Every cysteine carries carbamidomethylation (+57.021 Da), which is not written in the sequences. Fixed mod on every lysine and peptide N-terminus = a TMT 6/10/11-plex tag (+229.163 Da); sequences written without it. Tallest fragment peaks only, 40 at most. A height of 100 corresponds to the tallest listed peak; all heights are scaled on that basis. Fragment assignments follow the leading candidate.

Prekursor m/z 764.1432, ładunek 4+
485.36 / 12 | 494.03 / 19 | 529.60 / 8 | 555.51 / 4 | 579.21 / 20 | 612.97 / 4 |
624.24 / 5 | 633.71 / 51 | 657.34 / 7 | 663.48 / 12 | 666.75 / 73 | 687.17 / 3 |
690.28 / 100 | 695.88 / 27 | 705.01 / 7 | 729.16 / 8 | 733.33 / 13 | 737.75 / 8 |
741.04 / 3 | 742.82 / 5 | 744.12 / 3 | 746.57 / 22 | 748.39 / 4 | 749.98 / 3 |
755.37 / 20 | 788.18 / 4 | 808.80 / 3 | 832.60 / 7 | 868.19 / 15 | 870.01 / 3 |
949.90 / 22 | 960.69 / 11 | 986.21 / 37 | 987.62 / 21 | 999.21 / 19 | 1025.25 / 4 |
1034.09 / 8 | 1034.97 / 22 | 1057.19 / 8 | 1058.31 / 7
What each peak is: 986.21 -> y9, 494.03 -> y9²⁺, 529.60 -> y10²⁺, 695.88 -> y13²⁺, 868.19 -> b12²⁺, 949.90 -> b13²⁺, 633.71 -> b13³⁺, 999.21 -> b14²⁺, 666.75 -> b14³⁺, 1034.97 -> b15²⁺, 657.34 -> y6-NH3, 579.21 -> b12³⁺ or y11²⁺, 690.28 -> b15³⁺ or b8²⁺, 960.69 -> b23³⁺ or y19-NH3²⁺
Proposed sequence: DHYKDFGGDVAAYVAPTNDLN[Deamidated]GVR
Posterior probability: 0.60
Alternative assignments: DHYKDFGGDVAAYVAPTN[Deamidated]DLNGVR, probability 0.05; something else, probability 0.35

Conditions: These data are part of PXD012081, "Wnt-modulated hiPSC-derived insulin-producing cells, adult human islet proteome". The specimen is from Homo sapiens. Proteins were proteolysed with trypsin. For these measurements the instrument was Orbitrap Fusion and fragmentation was done by CID. Fragment tolerance: 0.5 m/z.